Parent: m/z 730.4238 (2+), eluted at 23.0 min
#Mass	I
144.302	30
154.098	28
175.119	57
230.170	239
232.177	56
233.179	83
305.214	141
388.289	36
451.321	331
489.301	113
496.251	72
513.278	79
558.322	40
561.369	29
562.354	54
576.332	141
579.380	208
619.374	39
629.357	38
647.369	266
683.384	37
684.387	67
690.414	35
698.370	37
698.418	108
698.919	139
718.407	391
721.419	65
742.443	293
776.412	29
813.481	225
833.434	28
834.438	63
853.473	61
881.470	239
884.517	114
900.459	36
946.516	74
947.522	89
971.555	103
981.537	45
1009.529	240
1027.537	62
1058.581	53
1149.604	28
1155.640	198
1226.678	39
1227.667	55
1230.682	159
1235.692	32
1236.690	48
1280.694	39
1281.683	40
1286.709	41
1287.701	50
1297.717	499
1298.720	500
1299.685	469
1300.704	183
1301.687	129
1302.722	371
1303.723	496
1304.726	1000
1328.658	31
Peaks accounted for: 451.321 y_1 | 579.380 y_2 | 742.443 y_3 | 813.481 y_4 | 884.517 y_5 | 971.555 y_6 | 1058.581 y_7 | 489.301 b_2 | 576.332 b_3 | 647.369 b_4 | 718.407 b_5 | 881.470 b_6 | 1009.529 b_7 | 561.369 y_2-H2O | 562.354 y_2-NH3 | 558.322 b_3-H2O | 629.357 b_4-H2O | 619.374 a_4 | 690.414 a_5 | 853.473 a_6 | 981.537 a_7 | 721.419 p-H2O++ | 305.214 whole tag
Putative peptide: [TMTpro]-PSSAAYQK[TMTpro] (99%)
Modified residues: a TMTpro tag on the N-terminus and a TMTpro tag on K8
Mass error: +0.2 ppm
Species: Mus musculus
Observed mass: 1458.833 Da

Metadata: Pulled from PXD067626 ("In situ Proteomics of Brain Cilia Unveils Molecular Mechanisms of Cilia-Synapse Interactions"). The origin of the sample is Mus musculus. Conditions of this sample: extract: streptavidin-enriched biotinylated proteins; fraction: fraction 6. Proteolysis: trypsin. Fragmentation technique: HCD.